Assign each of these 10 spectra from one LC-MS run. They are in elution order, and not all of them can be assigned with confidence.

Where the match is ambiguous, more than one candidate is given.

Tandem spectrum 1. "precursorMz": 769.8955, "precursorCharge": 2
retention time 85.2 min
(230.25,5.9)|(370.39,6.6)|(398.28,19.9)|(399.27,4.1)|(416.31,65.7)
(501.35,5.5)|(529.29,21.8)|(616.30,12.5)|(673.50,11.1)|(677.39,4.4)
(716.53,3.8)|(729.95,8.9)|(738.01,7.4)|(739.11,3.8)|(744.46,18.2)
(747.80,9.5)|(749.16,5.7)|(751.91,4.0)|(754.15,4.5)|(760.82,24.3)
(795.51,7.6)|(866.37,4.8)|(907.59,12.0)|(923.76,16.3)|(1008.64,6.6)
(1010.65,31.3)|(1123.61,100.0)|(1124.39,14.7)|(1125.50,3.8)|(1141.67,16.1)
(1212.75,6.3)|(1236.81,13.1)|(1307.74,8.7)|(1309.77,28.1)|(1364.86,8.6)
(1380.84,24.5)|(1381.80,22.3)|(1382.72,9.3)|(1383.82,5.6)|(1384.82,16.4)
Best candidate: (tmt)-PAMSGAYTDIAGR
Confidence: 0.99
Mods: a TMT 6/10/11-plex tag on the N-terminus
Formula: C63[13C]4H108N17[15N]O21S
Intensity explained: 69%
Residues the ladder does not order: none
Peak identities:
(230.25,5.9) <none>|(370.39,6.6) <a2>|(398.28,19.9) <b2 or y7++>|(399.27,4.1) <none>|(416.31,65.7) <y4>
(501.35,5.5) <a3>|(529.29,21.8) <b3>|(616.30,12.5) <b4>|(673.50,11.1) <b5>|(677.39,4.4) <none>
(716.53,3.8) <a6>|(729.95,8.9) <none>|(738.01,7.4) <none>|(739.11,3.8) <none>|(744.46,18.2) <b6>
(747.80,9.5) <none>|(749.16,5.7) <none>|(751.91,4.0) <none>|(754.15,4.5) <none>|(760.82,24.3) <p-H2O++>
(795.51,7.6) <y7>|(866.37,4.8) <none>|(907.59,12.0) <b7>|(923.76,16.3) <y9>|(1008.64,6.6) <b8>
(1010.65,31.3) <y10>|(1123.61,100.0) <b9>|(1124.39,14.7) <none>|(1125.50,3.8) <none>|(1141.67,16.1) <y11>
(1212.75,6.3) <y12>|(1236.81,13.1) <b10>|(1307.74,8.7) <b11>|(1309.77,28.1) <none>|(1364.86,8.6) <b12>
(1380.84,24.5) <none>|(1381.80,22.3) <none>|(1382.72,9.3) <none>|(1383.82,5.6) <none>|(1384.82,16.4) <none>

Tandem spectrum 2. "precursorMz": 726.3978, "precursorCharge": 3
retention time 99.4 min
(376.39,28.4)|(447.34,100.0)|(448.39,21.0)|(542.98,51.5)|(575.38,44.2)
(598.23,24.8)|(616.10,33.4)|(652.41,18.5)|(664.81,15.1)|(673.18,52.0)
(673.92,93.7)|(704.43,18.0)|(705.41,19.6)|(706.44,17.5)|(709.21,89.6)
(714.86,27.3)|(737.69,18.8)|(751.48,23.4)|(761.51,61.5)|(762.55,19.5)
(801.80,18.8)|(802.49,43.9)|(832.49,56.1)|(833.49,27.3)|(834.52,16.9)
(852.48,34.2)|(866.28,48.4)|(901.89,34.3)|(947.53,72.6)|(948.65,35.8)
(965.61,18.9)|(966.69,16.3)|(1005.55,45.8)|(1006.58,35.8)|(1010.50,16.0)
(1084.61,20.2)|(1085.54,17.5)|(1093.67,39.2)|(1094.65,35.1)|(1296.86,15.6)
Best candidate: (tmt)-FGFAVTIQHN(deam)AGEQAK(tmt)
Confidence: 0.98
Mods: a TMT 6/10/11-plex tag on the N-terminus, deamidation on N10 and a TMT 6/10/11-plex tag on K16
Formula: C93[13C]8H155N23[15N]2O28
Intensity explained: 70%
Residues the ladder does not order: F1-A4
Peak identities:
(376.39,28.4) <y1>|(447.34,100.0) <y2>|(448.39,21.0) <y2 isotope>|(542.98,51.5) <y8++>|(575.38,44.2) <y3>
(598.23,24.8) <none>|(616.10,33.4) <b9++>|(652.41,18.5) <b4>|(664.81,15.1) <none>|(673.18,52.0) <b10++>
(673.92,93.7) <none>|(704.43,18.0) <y4>|(705.41,19.6) <none>|(706.44,17.5) <none>|(709.21,89.6) <b11++>
(714.86,27.3) <none>|(737.69,18.8) <b12++>|(751.48,23.4) <b5>|(761.51,61.5) <y5>|(762.55,19.5) <y5 isotope>
(801.80,18.8) <b13++>|(802.49,43.9) <none>|(832.49,56.1) <y6>|(833.49,27.3) <y6 isotope>|(834.52,16.9) <none>
(852.48,34.2) <b6>|(866.28,48.4) <b14++>|(901.89,34.3) <b15++>|(947.53,72.6) <y7>|(948.65,35.8) <y7 isotope>
(965.61,18.9) <b7>|(966.69,16.3) <none>|(1005.55,45.8) <none>|(1006.58,35.8) <none>|(1010.50,16.0) <none>
(1084.61,20.2) <y8>|(1085.54,17.5) <y8 isotope>|(1093.67,39.2) <b8>|(1094.65,35.1) <none>|(1296.86,15.6) <none>

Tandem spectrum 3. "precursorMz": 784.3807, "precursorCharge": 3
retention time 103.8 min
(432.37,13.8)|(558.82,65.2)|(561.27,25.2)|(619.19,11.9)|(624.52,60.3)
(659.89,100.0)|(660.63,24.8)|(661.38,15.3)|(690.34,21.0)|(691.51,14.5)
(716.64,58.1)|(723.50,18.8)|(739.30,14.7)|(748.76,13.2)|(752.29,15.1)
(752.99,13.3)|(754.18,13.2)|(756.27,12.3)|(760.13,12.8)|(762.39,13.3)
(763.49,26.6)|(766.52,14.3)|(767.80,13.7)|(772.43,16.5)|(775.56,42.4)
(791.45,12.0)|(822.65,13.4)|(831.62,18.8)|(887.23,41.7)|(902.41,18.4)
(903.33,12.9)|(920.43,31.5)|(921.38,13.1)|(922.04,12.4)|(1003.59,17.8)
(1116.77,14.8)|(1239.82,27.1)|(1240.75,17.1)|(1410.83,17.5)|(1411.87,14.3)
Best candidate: (tmt)-AAQGTTEDLMALQ(deam)TEEEQR
Confidence: 0.90
Mods: a TMT 6/10/11-plex tag on the N-terminus and deamidation on Q13
Formula: C93[13C]4H160N25[15N]O39S
Intensity explained: 58%
Residues the ladder does not order: A1-D8, E17-R19
Peak identities:
(432.37,13.8) <y3>|(558.82,65.2) <b9++>|(561.27,25.2) <y4>|(619.19,11.9) <none>|(624.52,60.3) <b10++>
(659.89,100.0) <b11++>|(660.63,24.8) <none>|(661.38,15.3) <none>|(690.34,21.0) <y5>|(691.51,14.5) <none>
(716.64,58.1) <b12++>|(723.50,18.8) <y12-H2O++>|(739.30,14.7) <none>|(748.76,13.2) <none>|(752.29,15.1) <none>
(752.99,13.3) <none>|(754.18,13.2) <none>|(756.27,12.3) <none>|(760.13,12.8) <none>|(762.39,13.3) <none>
(763.49,26.6) <none>|(766.52,14.3) <none>|(767.80,13.7) <none>|(772.43,16.5) <none>|(775.56,42.4) <none>
(791.45,12.0) <y6>|(822.65,13.4) <b14-H2O++>|(831.62,18.8) <b14++>|(887.23,41.7) <b15-H2O++>|(902.41,18.4) <y7-H2O>
(903.33,12.9) <y7-H2O isotope>|(920.43,31.5) <y7>|(921.38,13.1) <y7 isotope>|(922.04,12.4) <none>|(1003.59,17.8) <b8>
(1116.77,14.8) <none>|(1239.82,27.1) <none>|(1240.75,17.1) <none>|(1410.83,17.5) <none>|(1411.87,14.3) <none>

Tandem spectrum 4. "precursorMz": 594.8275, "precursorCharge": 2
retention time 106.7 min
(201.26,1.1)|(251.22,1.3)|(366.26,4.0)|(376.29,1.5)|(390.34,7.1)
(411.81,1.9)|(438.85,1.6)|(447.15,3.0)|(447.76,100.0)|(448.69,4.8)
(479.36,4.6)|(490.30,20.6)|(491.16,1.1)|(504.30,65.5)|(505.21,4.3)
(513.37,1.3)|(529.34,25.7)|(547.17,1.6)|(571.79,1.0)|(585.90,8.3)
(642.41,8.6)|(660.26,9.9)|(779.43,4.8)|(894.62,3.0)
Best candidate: (tmt)-IADLHDIY
Confidence: 0.99
Mods: a TMT 6/10/11-plex tag on the N-terminus
Formula: C52[13C]4H86N11[15N]O16
Intensity explained: 81%
Residues the ladder does not order: I1-D3
Peak identities:
(201.26,1.1) <none>|(251.22,1.3) <none>|(366.26,4.0) <none>|(376.29,1.5) <none>|(390.34,7.1) <b5++>
(411.81,1.9) <none>|(438.85,1.6) <none>|(447.15,3.0) <none>|(447.76,100.0) <b6++>|(448.69,4.8) <none>
(479.36,4.6) <none>|(490.30,20.6) <none>|(491.16,1.1) <none>|(504.30,65.5) <b7++>|(505.21,4.3) <none>
(513.37,1.3) <none>|(529.34,25.7) <b3>|(547.17,1.6) <none>|(571.79,1.0) <none>|(585.90,8.3) <p-H2O++>
(642.41,8.6) <b4>|(660.26,9.9) <y5>|(779.43,4.8) <b5>|(894.62,3.0) <b6>

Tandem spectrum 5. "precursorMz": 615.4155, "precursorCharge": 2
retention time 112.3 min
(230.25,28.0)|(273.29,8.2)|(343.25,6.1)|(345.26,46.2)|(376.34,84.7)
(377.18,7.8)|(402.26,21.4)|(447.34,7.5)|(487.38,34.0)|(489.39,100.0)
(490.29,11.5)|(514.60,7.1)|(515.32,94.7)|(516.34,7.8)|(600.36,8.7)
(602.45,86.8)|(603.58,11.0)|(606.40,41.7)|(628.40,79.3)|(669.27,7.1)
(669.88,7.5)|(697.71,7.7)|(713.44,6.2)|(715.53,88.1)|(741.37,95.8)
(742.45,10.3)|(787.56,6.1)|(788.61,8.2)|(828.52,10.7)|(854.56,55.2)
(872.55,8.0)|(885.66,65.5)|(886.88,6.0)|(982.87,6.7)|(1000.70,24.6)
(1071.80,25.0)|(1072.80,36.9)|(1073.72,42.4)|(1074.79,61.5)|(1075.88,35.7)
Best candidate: (tmt)-N(deam)GLLIIK(tmt)
Confidence: 0.99
Mods: a TMT 6/10/11-plex tag on the N-terminus, deamidation on N1 and a TMT 6/10/11-plex tag on K7
Formula: C52[13C]8H106N10[15N]2O14
Intensity explained: 74%
Residues the ladder does not order: none
Peak identities:
(230.25,28.0) <none>|(273.29,8.2) <none>|(343.25,6.1) <none>|(345.26,46.2) <b1>|(376.34,84.7) <y1>
(377.18,7.8) <y1 isotope>|(402.26,21.4) <b2>|(447.34,7.5) <none>|(487.38,34.0) <a3>|(489.39,100.0) <y2>
(490.29,11.5) <y2 isotope>|(514.60,7.1) <none>|(515.32,94.7) <b3>|(516.34,7.8) <b3 isotope>|(600.36,8.7) <a4>
(602.45,86.8) <y3>|(603.58,11.0) <y3 isotope>|(606.40,41.7) <p-H2O++>|(628.40,79.3) <b4>|(669.27,7.1) <none>
(669.88,7.5) <none>|(697.71,7.7) <none>|(713.44,6.2) <a5>|(715.53,88.1) <y4>|(741.37,95.8) <b5>
(742.45,10.3) <b5 isotope>|(787.56,6.1) <none>|(788.61,8.2) <none>|(828.52,10.7) <y5>|(854.56,55.2) <b6>
(872.55,8.0) <none>|(885.66,65.5) <y6>|(886.88,6.0) <none>|(982.87,6.7) <none>|(1000.70,24.6) <none>
(1071.80,25.0) <none>|(1072.80,36.9) <none>|(1073.72,42.4) <none>|(1074.79,61.5) <none>|(1075.88,35.7) <none>

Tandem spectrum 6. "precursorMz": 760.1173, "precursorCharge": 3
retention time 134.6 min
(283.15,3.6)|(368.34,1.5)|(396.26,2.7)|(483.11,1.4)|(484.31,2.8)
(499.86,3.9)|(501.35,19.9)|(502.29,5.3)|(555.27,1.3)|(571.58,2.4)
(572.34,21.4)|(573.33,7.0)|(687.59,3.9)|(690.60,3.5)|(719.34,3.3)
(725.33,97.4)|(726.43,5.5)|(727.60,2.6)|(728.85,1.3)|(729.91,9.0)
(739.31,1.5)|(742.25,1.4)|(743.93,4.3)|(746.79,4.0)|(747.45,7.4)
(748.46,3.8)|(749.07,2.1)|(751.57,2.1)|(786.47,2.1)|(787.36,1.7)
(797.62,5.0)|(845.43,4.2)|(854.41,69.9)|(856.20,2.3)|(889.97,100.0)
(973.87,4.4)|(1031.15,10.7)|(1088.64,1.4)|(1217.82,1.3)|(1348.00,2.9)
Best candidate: (tmt)-VETGILRPGQVITIAPANLS
Confidence: 0.90
Mods: a TMT 6/10/11-plex tag on the N-terminus
Formula: C99[13C]4H177N26[15N]O30
Intensity explained: 57%
Residues the ladder does not order: V1-L6, R7-V11, P16-A17, N18-S20
Peak identities:
(283.15,3.6) <none>|(368.34,1.5) <none>|(396.26,2.7) <none>|(483.11,1.4) <none>|(484.31,2.8) <y5-NH3>
(499.86,3.9) <none>|(501.35,19.9) <y5>|(502.29,5.3) <y5 isotope>|(555.27,1.3) <none>|(571.58,2.4) <none>
(572.34,21.4) <y6>|(573.33,7.0) <y6 isotope>|(687.59,3.9) <none>|(690.60,3.5) <b11++>|(719.34,3.3) <y14++>
(725.33,97.4) <none>|(726.43,5.5) <none>|(727.60,2.6) <none>|(728.85,1.3) <none>|(729.91,9.0) <none>
(739.31,1.5) <none>|(742.25,1.4) <none>|(743.93,4.3) <none>|(746.79,4.0) <none>|(747.45,7.4) <none>
(748.46,3.8) <none>|(749.07,2.1) <none>|(751.57,2.1) <none>|(786.47,2.1) <y8>|(787.36,1.7) <none>
(797.62,5.0) <b13++>|(845.43,4.2) <none>|(854.41,69.9) <b14++>|(856.20,2.3) <none>|(889.97,100.0) <b15++>
(973.87,4.4) <b17++>|(1031.15,10.7) <none>|(1088.64,1.4) <none>|(1217.82,1.3) <none>|(1348.00,2.9) <none>

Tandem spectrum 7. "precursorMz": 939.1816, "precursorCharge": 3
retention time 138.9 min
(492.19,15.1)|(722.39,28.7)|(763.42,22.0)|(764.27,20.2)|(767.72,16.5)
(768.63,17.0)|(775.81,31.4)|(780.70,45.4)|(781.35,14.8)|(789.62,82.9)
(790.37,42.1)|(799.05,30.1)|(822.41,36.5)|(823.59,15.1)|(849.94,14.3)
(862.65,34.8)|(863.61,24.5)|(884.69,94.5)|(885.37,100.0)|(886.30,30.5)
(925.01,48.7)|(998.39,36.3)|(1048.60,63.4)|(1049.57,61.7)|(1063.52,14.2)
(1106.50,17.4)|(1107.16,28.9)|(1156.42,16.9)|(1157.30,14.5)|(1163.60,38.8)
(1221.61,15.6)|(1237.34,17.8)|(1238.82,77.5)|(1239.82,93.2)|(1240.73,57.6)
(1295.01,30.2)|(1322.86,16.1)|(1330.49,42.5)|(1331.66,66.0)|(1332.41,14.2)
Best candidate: (tmt)-DFLSAVAN(deam)ATK(tmt)PGMMPAATPLPR
Confidence: 0.75
Alternatives: something unlisted, probability 0.25
Peak identities:
(492.19,15.1) <b2>|(722.39,28.7) <none>|(763.42,22.0) <b5>|(764.27,20.2) <none>|(767.72,16.5) <none>
(768.63,17.0) <none>|(775.81,31.4) <y21+++>|(780.70,45.4) <none>|(781.35,14.8) <none>|(789.62,82.9) <b11++>
(790.37,42.1) <none>|(799.05,30.1) <none>|(822.41,36.5) <y8>|(823.59,15.1) <y8 isotope>|(849.94,14.3) <none>
(862.65,34.8) <b6>|(863.61,24.5) <b6 isotope>|(884.69,94.5) <y15++>|(885.37,100.0) <none>|(886.30,30.5) <none>
(925.01,48.7) <none>|(998.39,36.3) <none>|(1048.60,63.4) <b8>|(1049.57,61.7) <none>|(1063.52,14.2) <none>
(1106.50,17.4) <y20++>|(1107.16,28.9) <none>|(1156.42,16.9) <none>|(1157.30,14.5) <none>|(1163.60,38.8) <none>
(1221.61,15.6) <y12-NH3>|(1237.34,17.8) <none>|(1238.82,77.5) <y12>|(1239.82,93.2) <none>|(1240.73,57.6) <none>
(1295.01,30.2) <none>|(1322.86,16.1) <none>|(1330.49,42.5) <none>|(1331.66,66.0) <none>|(1332.41,14.2) <none>

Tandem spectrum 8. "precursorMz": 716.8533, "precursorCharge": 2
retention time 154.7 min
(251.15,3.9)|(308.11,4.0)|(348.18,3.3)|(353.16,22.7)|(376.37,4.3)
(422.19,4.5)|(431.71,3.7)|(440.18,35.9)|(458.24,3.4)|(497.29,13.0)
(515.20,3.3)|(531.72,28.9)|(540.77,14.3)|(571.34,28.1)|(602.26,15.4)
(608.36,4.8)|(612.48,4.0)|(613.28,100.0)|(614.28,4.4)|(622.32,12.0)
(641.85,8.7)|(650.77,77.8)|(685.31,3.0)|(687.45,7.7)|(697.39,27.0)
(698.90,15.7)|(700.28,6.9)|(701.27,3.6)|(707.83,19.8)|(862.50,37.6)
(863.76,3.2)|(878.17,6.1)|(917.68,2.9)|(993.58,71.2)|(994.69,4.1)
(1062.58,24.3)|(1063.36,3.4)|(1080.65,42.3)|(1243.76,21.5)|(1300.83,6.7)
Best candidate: (tmt)-DLGSIFMSYGN
Confidence: 0.99
Mods: a TMT 6/10/11-plex tag on the N-terminus
Formula: C61[13C]4H98N13[15N]O20S
Intensity explained: 56%
Residues the ladder does not order: D1-L2, I5-F6
Peak identities:
(251.15,3.9) <none>|(308.11,4.0) <none>|(348.18,3.3) <none>|(353.16,22.7) <y3>|(376.37,4.3) <none>
(422.19,4.5) <y4-H2O>|(431.71,3.7) <none>|(440.18,35.9) <y4>|(458.24,3.4) <b2>|(497.29,13.0) <b3-H2O>
(515.20,3.3) <b3>|(531.72,28.9) <none>|(540.77,14.3) <none>|(571.34,28.1) <y5>|(602.26,15.4) <b4>
(608.36,4.8) <none>|(612.48,4.0) <none>|(613.28,100.0) <none>|(614.28,4.4) <none>|(622.32,12.0) <none>
(641.85,8.7) <none>|(650.77,77.8) <none>|(685.31,3.0) <none>|(687.45,7.7) <a5>|(697.39,27.0) <b5-H2O>
(698.90,15.7) <none>|(700.28,6.9) <y6-H2O>|(701.27,3.6) <none>|(707.83,19.8) <p-H2O++>|(862.50,37.6) <b6>
(863.76,3.2) <none>|(878.17,6.1) <none>|(917.68,2.9) <none>|(993.58,71.2) <b7>|(994.69,4.1) <b7 isotope>
(1062.58,24.3) <b8-H2O>|(1063.36,3.4) <none>|(1080.65,42.3) <b8>|(1243.76,21.5) <b9>|(1300.83,6.7) <b10>

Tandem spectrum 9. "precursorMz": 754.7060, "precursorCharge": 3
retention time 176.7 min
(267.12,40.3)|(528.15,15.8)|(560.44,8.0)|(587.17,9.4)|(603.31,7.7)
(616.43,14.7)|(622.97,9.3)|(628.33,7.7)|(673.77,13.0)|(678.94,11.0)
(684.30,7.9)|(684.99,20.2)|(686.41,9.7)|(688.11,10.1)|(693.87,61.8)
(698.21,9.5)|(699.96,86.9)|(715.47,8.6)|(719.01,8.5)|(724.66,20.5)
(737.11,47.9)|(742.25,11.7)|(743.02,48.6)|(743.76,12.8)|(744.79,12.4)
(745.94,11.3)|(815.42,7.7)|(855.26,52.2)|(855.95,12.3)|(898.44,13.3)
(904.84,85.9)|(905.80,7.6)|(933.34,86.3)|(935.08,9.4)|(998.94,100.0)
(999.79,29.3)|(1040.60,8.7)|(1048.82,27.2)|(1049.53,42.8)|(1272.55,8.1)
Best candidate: (tmt)-IEDVQGTTC(cam)LTNFVGMTF
Confidence: 0.60
Alternatives: something unlisted, probability 0.40
Peak identities:
(267.12,40.3) <y2>|(528.15,15.8) <none>|(560.44,8.0) <none>|(587.17,9.4) <b3>|(603.31,7.7) <none>
(616.43,14.7) <none>|(622.97,9.3) <none>|(628.33,7.7) <none>|(673.77,13.0) <b10++>|(678.94,11.0) <none>
(684.30,7.9) <y6-NH3>|(684.99,20.2) <none>|(686.41,9.7) <b4>|(688.11,10.1) <none>|(693.87,61.8) <none>
(698.21,9.5) <none>|(699.96,86.9) <none>|(715.47,8.6) <b11-H2O++>|(719.01,8.5) <none>|(724.66,20.5) <b11++>
(737.11,47.9) <none>|(742.25,11.7) <none>|(743.02,48.6) <none>|(743.76,12.8) <none>|(744.79,12.4) <none>
(745.94,11.3) <none>|(815.42,7.7) <y7>|(855.26,52.2) <b13++>|(855.95,12.3) <none>|(898.44,13.3) <y8-H2O>
(904.84,85.9) <b14++>|(905.80,7.6) <none>|(933.34,86.3) <b15++>|(935.08,9.4) <none>|(998.94,100.0) <b16++>
(999.79,29.3) <none>|(1040.60,8.7) <none>|(1048.82,27.2) <b17++>|(1049.53,42.8) <none>|(1272.55,8.1) <y11-H2O>

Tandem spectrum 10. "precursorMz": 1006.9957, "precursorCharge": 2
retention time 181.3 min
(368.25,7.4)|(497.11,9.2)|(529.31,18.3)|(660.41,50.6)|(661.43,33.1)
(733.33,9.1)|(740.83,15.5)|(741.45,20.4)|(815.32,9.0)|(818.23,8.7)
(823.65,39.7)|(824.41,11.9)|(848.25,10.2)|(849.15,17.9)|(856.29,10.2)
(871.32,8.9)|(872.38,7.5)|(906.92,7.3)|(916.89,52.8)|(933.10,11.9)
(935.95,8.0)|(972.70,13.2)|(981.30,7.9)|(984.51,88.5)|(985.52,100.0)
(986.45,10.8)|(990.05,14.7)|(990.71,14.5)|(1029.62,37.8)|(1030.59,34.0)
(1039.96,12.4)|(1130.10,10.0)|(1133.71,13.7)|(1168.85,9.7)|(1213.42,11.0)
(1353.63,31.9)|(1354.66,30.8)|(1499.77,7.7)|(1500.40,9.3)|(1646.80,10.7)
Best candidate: (tmt)-GEIMPNIPQMSAFWY
Confidence: 0.90
Mods: a TMT 6/10/11-plex tag on the N-terminus
Formula: C91[13C]4H138N19[15N]O24S2
Intensity explained: 33%
Residues the ladder does not order: G1-I3, P5-N6, P8-F13, W14-Y15
Peak identities:
(368.25,7.4) <y2>|(497.11,9.2) <none>|(529.31,18.3) <b3>|(660.41,50.6) <b4>|(661.43,33.1) <none>
(733.33,9.1) <none>|(740.83,15.5) <none>|(741.45,20.4) <none>|(815.32,9.0) <none>|(818.23,8.7) <none>
(823.65,39.7) <none>|(824.41,11.9) <none>|(848.25,10.2) <none>|(849.15,17.9) <none>|(856.29,10.2) <none>
(871.32,8.9) <b6>|(872.38,7.5) <none>|(906.92,7.3) <none>|(916.89,52.8) <none>|(933.10,11.9) <none>
(935.95,8.0) <none>|(972.70,13.2) <none>|(981.30,7.9) <none>|(984.51,88.5) <b7>|(985.52,100.0) <none>
(986.45,10.8) <none>|(990.05,14.7) <none>|(990.71,14.5) <none>|(1029.62,37.8) <y8>|(1030.59,34.0) <none>
(1039.96,12.4) <none>|(1130.10,10.0) <none>|(1133.71,13.7) <none>|(1168.85,9.7) <none>|(1213.42,11.0) <none>
(1353.63,31.9) <y11>|(1354.66,30.8) <y11 isotope>|(1499.77,7.7) <none>|(1500.40,9.3) <none>|(1646.80,10.7) <none>

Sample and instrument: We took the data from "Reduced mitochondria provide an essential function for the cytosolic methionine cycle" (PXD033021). Taxon: Paratrimastix pyriformis. Recorded for this sample: material: cells; tmt channels: differential centrifugation subcellular fractions (LOPIT). Enzymatic digestion was performed using trypsin. Acquisition: CID on Orbitrap Fusion. MS2 resolution: low (0.5 m/z tolerance).